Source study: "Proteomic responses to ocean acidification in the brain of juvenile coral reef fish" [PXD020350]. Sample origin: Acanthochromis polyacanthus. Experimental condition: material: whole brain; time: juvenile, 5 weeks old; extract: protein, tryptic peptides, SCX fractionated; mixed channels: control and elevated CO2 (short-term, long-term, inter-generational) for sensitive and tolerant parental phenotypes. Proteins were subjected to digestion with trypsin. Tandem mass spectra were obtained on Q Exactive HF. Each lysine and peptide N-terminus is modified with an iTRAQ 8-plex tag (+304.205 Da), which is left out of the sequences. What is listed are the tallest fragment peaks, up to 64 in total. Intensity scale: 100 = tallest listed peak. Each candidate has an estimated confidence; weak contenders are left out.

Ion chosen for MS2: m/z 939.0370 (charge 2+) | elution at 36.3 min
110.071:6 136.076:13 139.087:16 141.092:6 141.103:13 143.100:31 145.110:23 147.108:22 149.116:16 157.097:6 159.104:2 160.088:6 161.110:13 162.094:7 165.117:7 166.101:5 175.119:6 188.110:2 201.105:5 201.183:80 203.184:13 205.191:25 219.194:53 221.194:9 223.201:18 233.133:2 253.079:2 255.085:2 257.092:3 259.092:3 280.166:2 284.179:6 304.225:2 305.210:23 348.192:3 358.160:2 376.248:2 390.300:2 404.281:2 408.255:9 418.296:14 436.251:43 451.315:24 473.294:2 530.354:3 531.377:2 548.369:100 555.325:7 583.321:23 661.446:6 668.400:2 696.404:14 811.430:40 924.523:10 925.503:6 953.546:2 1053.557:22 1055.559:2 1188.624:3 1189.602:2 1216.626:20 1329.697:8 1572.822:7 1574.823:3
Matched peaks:
* 548.369 = y2
* 436.251 = b1
* 811.430 = b4
* 451.315 = y1
* 305.210 = intact tag
* 583.321 = b2
* 1053.557 = b6
* 1216.626 = b7
* 696.404 = b3
* 136.076 = Y immonium
* 924.523 = b5
* 408.255 = a1
* 1329.697 = b8
* 555.325 = a2
* 661.446 = y3
* 1188.624 = a7
* 668.400 = a3
* 953.546 = y5
* 358.160 = internal DIE
Proposed sequence: MFLDIEYIPK (prob. 0.99)
Modified residues: only the fixed ones
Mass error: -1.9 ppm
Share of listed intensity explained: 44%
Cleavages seen: 9 of 9